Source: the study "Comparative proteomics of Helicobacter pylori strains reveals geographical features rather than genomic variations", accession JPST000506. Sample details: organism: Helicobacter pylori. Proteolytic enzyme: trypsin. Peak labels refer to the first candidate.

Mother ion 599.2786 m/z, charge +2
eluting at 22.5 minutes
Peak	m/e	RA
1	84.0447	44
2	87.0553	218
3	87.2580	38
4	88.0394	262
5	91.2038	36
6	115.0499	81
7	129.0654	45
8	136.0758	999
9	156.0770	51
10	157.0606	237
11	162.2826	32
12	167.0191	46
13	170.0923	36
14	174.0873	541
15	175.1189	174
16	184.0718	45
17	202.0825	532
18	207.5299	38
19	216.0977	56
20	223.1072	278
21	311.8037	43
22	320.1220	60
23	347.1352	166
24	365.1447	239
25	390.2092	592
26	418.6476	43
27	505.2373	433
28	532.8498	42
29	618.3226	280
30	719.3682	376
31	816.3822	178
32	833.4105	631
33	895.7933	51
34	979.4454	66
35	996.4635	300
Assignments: 175.1189 [y1+]; 390.2092 [y3+]; 505.2373 [y4+]; 618.3226 [y5+]; 719.3682 [y6+]; 833.4105 [y7+]; 202.0825 [b2+]; 365.1447 [b3+]; 816.3822 [y7-NH3+]; 979.4454 [y8-NH3+]; 184.0718 [b2-H2O+]; 347.1352 [b3-H2O+]; 87.0553 [a1+]; 174.0873 [a2+]; 216.0977 [int. NT]; 84.0447 [imm Q-NH3]; 88.0394 [imm D]; 136.0758 [imm Y]
Plausible peptides:
1. NSYNTLDSQR (75%)
Observed mass: 1196.543 Da